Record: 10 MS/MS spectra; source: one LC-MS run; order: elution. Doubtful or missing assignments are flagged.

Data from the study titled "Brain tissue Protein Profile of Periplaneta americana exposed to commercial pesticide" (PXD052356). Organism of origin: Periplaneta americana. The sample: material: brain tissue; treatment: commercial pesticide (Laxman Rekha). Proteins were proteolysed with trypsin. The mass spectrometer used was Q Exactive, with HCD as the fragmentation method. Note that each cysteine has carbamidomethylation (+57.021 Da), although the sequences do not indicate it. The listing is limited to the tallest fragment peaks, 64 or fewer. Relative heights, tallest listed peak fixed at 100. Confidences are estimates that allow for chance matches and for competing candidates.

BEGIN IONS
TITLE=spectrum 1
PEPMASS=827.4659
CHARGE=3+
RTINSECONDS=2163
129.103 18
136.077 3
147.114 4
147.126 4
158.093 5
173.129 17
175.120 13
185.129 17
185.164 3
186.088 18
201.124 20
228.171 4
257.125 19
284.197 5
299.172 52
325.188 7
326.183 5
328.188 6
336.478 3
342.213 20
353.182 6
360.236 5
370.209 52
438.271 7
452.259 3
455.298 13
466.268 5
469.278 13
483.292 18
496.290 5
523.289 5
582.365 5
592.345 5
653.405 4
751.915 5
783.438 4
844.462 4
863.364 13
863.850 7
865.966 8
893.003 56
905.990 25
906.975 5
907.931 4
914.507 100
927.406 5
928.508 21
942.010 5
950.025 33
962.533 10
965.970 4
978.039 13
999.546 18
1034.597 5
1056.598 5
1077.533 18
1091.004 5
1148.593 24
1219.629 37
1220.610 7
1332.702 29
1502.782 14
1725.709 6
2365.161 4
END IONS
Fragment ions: [(175.120, "y1"), (360.236, "y3"), (962.533, "y9"), (1077.533, "y10"), (1148.593, "y11"), (1219.629, "y12"), (1332.702, "y13"), (751.915, "y15^2"), (865.966, "y17^2"), (914.507, "y18^2"), (950.025, "y19^2"), (999.546, "y20^2"), (185.129, "b2"), (299.172, "b3"), (370.209, "b4"), (483.292, "b5"), (582.365, "b6"), (653.405, "b7"), (158.093, "y1-NH3"), (905.990, "y18-NH3^2"), (353.182, "b4-NH3"), (466.268, "b5-NH3"), (342.213, "a4"), (455.298, "a5"), (186.088, "int. AN"), (257.125, "int. ANA"), (284.197, "int. AIV"), (325.188, "int. VAPG"), (326.183, "int. PGK(carb)"), (496.290, "int. PGK(carb)GI")]
Leading candidate: IANAIVAPGK(carb)GILAADESTATIGKR (90%)
Calculated monoisotopic mass: 2479.3758 Da
Order not fixed by the main ion series: I1-A2, G9-K10, G11-I12, E17-I22, G23-K24

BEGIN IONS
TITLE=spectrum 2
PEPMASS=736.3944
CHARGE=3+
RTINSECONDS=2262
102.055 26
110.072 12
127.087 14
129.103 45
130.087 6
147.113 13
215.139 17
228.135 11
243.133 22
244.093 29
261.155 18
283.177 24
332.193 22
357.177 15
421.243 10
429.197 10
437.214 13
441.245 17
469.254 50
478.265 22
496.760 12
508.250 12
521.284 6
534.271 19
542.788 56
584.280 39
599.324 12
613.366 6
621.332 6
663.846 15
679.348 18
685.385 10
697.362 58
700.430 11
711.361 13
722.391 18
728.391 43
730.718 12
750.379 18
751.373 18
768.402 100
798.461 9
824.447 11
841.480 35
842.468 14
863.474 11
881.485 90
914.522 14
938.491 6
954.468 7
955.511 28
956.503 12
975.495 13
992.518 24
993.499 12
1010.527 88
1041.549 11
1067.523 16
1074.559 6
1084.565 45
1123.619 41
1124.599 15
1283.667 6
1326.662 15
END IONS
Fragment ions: [(147.113, "y1"), (261.155, "y2"), (332.193, "y3"), (469.254, "y4"), (584.280, "y5"), (697.362, "y6"), (768.402, "y7"), (881.485, "y8"), (441.245, "y8^2"), (1010.527, "y9"), (1123.619, "y10"), (613.366, "b5"), (728.391, "b6"), (841.480, "b7"), (421.243, "b7^2"), (955.511, "b8"), (478.265, "b8^2"), (1084.565, "b9"), (542.788, "b9^2"), (599.324, "b10^2"), (663.846, "b11^2"), (938.491, "b16^2"), (129.103, "y1-H2O"), (130.087, "y1-NH3"), (679.348, "y6-H2O"), (750.379, "y7-H2O"), (751.373, "y7-NH3"), (863.474, "y8-H2O"), (992.518, "y9-H2O"), (993.499, "y9-NH3"), (496.760, "y9-H2O^2"), (283.177, "b2-NH3"), (711.361, "b6-NH3"), (824.447, "b7-NH3"), (1067.523, "b9-NH3"), (534.271, "b9-NH3^2"), (730.718, "precursor-NH3^3"), (215.139, "int. LE-CO"), (228.135, "int. IN"), (243.133, "int. LE"), (244.093, "int. NE"), (357.177, "int. INE"), (429.197, "int. LEAD"), (437.214, "int. ALDH"), (102.055, "immonium E"), (110.072, "immonium H")]
Leading candidate: K(carb)KLEADINELEIALDHANK (35%); else KK(carb)LEADINELEIALDHANK (35%); else (carb)-KKLEADINELEIALDHANK (15%)

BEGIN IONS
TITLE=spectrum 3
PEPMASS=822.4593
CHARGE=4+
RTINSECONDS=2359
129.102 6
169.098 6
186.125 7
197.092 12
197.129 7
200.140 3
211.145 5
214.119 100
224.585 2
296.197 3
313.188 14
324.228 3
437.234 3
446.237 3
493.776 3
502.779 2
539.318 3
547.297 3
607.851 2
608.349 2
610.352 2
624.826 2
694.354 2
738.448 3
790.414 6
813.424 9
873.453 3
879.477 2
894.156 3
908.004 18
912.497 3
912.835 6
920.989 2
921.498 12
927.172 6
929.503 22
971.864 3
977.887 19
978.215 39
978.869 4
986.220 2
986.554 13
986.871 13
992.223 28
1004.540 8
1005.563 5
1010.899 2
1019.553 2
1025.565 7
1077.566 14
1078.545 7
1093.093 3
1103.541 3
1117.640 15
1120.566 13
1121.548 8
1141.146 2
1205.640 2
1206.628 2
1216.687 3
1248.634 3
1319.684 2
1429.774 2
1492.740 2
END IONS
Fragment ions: [(694.354, "y5"), (1120.566, "y9"), (1248.634, "y10"), (624.826, "y10^2"), (1319.684, "y11"), (929.503, "y16^2"), (992.223, "y28^3"), (214.119, "b2"), (313.188, "b3"), (129.102, "y1-H2O"), (1103.541, "y9-NH3"), (920.989, "y16-NH3^2"), (197.092, "b2-NH3"), (186.125, "a2"), (197.129, "int. VP"), (200.140, "int. AK"), (211.145, "int. IP"), (296.197, "int. VPV"), (324.228, "int. IIP"), (539.318, "int. PLISQ"), (547.297, "int. PVVGGH"), (610.352, "int. PLISQA")]
Leading candidate: VNVPVVGGHSGVTIIPLISQAKPTVEFNK(carb)DK (30%); else VNVPVVGGHSGVTIIPLISQAKPTVEFNKDK(carb) (5%)

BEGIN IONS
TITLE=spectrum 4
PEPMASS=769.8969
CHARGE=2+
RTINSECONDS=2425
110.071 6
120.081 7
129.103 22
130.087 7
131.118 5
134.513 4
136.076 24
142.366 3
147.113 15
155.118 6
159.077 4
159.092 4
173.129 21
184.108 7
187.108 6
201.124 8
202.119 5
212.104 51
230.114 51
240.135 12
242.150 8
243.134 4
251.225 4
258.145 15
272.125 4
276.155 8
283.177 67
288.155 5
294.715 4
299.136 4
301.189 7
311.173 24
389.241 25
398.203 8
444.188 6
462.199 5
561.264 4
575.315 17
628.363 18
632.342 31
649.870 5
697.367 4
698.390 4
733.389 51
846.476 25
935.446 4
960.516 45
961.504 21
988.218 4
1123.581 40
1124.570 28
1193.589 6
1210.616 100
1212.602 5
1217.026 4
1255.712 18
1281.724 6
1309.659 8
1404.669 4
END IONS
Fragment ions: [(147.113, "y1"), (276.155, "y2"), (389.241, "y3"), (575.315, "y4"), (632.342, "y5"), (733.389, "y6"), (846.476, "y7"), (960.516, "y8"), (1123.581, "y9"), (1210.616, "y10"), (230.114, "b3"), (129.103, "y1-H2O"), (130.087, "y1-NH3"), (258.145, "y2-H2O"), (1193.589, "y10-NH3"), (212.104, "b3-H2O"), (311.173, "b4-H2O"), (398.203, "b5-H2O"), (561.264, "b6-H2O"), (202.119, "a3"), (159.077, "int. GT"), (173.129, "int. TV-CO"), (187.108, "int. VS"), (201.124, "int. TV"), (243.134, "int. LE"), (288.155, "int. TVS"), (136.076, "immonium Y"), (159.092, "immonium W")]
Leading candidate: AGTVSYNITGWLEK (99%)
Calculated monoisotopic mass: 1537.7777 Da
Order not fixed by the main ion series: A1-T3

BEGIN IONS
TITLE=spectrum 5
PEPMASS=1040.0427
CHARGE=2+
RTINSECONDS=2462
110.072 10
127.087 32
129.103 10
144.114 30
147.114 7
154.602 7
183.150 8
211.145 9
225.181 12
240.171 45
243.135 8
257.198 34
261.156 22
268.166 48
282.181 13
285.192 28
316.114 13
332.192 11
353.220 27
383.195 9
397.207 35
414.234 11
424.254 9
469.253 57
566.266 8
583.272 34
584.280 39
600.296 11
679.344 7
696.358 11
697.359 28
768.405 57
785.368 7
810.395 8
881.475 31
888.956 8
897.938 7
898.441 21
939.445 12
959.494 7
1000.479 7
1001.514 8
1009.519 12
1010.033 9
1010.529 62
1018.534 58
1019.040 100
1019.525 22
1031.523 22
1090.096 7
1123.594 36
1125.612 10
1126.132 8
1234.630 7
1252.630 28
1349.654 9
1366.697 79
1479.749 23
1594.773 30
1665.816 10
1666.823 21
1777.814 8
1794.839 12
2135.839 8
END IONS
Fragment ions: [(147.114, "y1"), (261.156, "y2"), (332.192, "y3"), (469.253, "y4"), (584.280, "y5"), (697.359, "y6"), (768.405, "y7"), (881.475, "y8"), (1010.529, "y9"), (1123.594, "y10"), (1252.630, "y11"), (1366.697, "y12"), (1665.816, "y15"), (897.938, "y16^2"), (285.192, "b2"), (414.234, "b3"), (600.296, "b5"), (129.103, "y1-H2O"), (566.266, "y5-H2O"), (679.344, "y6-H2O"), (1234.630, "y11-H2O"), (1349.654, "y12-NH3"), (888.956, "y16-H2O^2"), (268.166, "b2-NH3"), (397.207, "b3-NH3"), (583.272, "b5-NH3"), (696.358, "b6-NH3"), (810.395, "b7-NH3"), (939.445, "b8-NH3"), (144.114, "a1"), (257.198, "a2"), (1031.523, "precursor-NH3^2"), (243.135, "int. LE"), (316.114, "int. EAD"), (110.072, "immonium H")]
Leading candidate: K(carb)LEADINELEIALDHANK (90%)
Calculated monoisotopic mass: 2078.0644 Da
Order not fixed by the main ion series: K1-L2, A4-D5

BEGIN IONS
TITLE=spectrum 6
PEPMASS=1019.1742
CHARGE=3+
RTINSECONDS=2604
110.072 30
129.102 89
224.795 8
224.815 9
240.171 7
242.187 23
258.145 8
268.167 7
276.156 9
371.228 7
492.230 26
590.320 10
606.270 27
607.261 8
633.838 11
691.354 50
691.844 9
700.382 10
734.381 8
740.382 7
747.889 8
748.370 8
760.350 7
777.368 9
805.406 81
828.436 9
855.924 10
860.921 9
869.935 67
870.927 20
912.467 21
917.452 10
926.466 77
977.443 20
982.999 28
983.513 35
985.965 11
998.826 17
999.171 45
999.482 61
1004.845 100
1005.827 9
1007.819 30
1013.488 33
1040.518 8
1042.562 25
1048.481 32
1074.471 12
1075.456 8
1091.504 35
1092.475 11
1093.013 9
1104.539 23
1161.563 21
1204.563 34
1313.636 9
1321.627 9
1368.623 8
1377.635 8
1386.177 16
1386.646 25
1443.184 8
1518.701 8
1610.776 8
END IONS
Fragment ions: [(276.156, "y2"), (492.230, "y4"), (606.270, "y5"), (777.368, "y6"), (977.443, "y8"), (1091.504, "y9"), (1204.563, "y10"), (242.187, "b2"), (371.228, "b3"), (700.382, "b6"), (828.436, "b7"), (1042.562, "b9"), (590.320, "b10^2"), (633.838, "b11^2"), (691.354, "b12^2"), (747.889, "b13^2"), (805.406, "b14^2"), (869.935, "b15^2"), (926.466, "b16^2"), (982.999, "b17^2"), (1104.539, "b19^2"), (129.102, "y1-H2O"), (258.145, "y2-H2O"), (760.350, "y6-NH3"), (1074.471, "y9-NH3"), (912.467, "b8-NH3"), (860.921, "b15-H2O^2"), (917.452, "b16-H2O^2"), (1013.488, "precursor-NH3^3"), (110.072, "immonium H")]
Leading candidate: KLESELQTLHSDLDELLNEAK(carb)NSEEK (90%)
Calculated monoisotopic mass: 3054.4993 Da
Order not fixed by the main ion series: K1-L2, S4-L6, T8-L9, S23-E24, E25-K26

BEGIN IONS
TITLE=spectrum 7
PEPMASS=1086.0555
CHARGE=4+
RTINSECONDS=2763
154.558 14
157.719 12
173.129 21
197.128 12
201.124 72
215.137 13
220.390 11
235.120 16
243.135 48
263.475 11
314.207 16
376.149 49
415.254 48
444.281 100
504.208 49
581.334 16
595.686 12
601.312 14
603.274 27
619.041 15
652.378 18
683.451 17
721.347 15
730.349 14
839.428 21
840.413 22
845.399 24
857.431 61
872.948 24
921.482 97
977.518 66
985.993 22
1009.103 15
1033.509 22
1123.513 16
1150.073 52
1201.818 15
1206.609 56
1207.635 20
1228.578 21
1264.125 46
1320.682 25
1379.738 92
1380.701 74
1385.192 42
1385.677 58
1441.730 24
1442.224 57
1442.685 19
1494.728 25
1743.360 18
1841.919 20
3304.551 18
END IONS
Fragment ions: [(444.281, "y4"), (581.334, "y5"), (652.378, "y6"), (977.518, "y9"), (1379.738, "y13"), (1494.728, "y14"), (872.948, "y16^2"), (1841.919, "y17"), (921.482, "y17^2"), (985.993, "y18^2"), (1150.073, "y21^2"), (1206.609, "y22^2"), (1264.125, "y23^2"), (1320.682, "y24^2"), (1385.192, "y25^2"), (1441.730, "y26^2"), (201.124, "b2"), (314.207, "b3"), (415.254, "b4"), (601.312, "b6"), (857.431, "b9"), (1207.635, "y11-H2O"), (839.428, "b9-H2O"), (840.413, "b9-NH3"), (1442.685, "b14-NH3"), (173.129, "a2"), (197.128, "int. LT-H2O"), (215.137, "int. LT"), (235.120, "int. PH"), (376.149, "int. PYD"), (504.208, "int. PYDQ"), (603.274, "int. PYDQV"), (1442.224, "y26^2+i")]
Leading candidate: SLLTADANAPYDQVIELDLNTLEPHIN(deam)GPFTPDLAHPISK (75%)

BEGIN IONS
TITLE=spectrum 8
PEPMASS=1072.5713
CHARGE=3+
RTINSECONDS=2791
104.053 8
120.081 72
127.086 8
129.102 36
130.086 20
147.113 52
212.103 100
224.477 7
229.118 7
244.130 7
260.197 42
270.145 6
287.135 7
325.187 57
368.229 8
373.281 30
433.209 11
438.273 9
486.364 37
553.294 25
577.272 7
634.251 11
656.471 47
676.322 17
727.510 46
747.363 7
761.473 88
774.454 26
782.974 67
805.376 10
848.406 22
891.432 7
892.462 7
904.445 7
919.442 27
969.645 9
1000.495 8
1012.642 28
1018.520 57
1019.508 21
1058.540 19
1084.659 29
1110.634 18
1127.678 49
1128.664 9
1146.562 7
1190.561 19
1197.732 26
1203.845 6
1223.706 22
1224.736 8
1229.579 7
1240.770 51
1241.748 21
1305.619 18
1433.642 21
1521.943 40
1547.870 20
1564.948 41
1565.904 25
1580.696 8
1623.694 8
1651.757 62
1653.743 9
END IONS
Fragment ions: [(147.113, "y1"), (260.197, "y2"), (373.281, "y3"), (486.364, "y4"), (656.471, "y6"), (727.510, "y7"), (1012.642, "y9"), (1127.678, "y10"), (1240.770, "y11"), (1564.948, "y14"), (782.974, "y14^2"), (244.130, "b2"), (676.322, "b6"), (747.363, "b7"), (848.406, "b8"), (919.442, "b9"), (1018.520, "b10"), (1190.561, "b12"), (1433.642, "b15"), (1580.696, "b16"), (1651.757, "b17"), (129.102, "y1-H2O"), (130.086, "y1-NH3"), (1110.634, "y10-NH3"), (774.454, "y14-NH3^2"), (1000.495, "b10-H2O"), (212.103, "int. PN"), (229.118, "int. LD"), (325.187, "int. PNI"), (433.209, "int. FGLD"), (438.273, "int. PNIL"), (553.294, "int. PNILD"), (120.081, "immonium F")]
Leading candidate: DKFGLDATAVGDEGGFAPNILDNK(carb)AGLLLIK (90%)
Calculated monoisotopic mass: 3214.6874 Da
Order not fixed by the main ion series: D1-K2, F3-D6, G11-D12, E13-G15, P18-I20, N23-K24, G26-L27

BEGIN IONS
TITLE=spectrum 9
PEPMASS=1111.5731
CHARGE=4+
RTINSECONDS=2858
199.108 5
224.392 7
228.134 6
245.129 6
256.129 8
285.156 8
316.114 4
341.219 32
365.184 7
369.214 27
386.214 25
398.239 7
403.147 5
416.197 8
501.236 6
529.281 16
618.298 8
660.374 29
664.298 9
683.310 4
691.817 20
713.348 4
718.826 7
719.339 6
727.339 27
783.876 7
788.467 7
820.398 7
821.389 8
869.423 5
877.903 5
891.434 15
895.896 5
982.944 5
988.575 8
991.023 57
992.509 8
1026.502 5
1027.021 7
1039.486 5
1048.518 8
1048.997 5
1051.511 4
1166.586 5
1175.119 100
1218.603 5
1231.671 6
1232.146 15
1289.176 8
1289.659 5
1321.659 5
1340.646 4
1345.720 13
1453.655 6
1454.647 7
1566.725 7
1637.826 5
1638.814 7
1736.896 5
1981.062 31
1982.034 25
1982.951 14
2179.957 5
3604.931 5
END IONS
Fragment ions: -
Leading candidate: no reliable match

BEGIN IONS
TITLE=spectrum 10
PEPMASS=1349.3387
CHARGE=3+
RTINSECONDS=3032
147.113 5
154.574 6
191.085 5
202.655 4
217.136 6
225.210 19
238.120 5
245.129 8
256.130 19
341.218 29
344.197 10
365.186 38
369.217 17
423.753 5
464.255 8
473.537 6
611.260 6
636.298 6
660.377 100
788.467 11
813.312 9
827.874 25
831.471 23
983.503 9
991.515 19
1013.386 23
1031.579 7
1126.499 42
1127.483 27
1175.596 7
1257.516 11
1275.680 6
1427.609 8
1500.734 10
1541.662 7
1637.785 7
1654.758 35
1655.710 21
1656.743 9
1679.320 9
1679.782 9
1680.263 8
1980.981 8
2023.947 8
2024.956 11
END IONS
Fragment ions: [(147.113, "y1"), (365.186, "y3"), (464.255, "y4"), (660.377, "y6"), (831.471, "y7"), (1031.579, "y9"), (1275.680, "y11"), (611.260, "b5"), (813.312, "b7"), (1013.386, "b9"), (1126.499, "b10"), (1257.516, "b11"), (1427.609, "b13"), (1541.662, "b14"), (1654.758, "b15"), (827.874, "b15^2"), (1500.734, "y13-NH3"), (217.136, "int. IM-CO"), (238.120, "int. PTG-H2O"), (245.129, "int. IM"), (256.130, "int. PTG"), (341.218, "int. LNL"), (344.197, "int. PFV"), (636.298, "int. PFVYE")]
Leading candidate: HLDNMSDEAIMGLNLPTGIPFVYELDESLK(carb)PVVSMK (40%)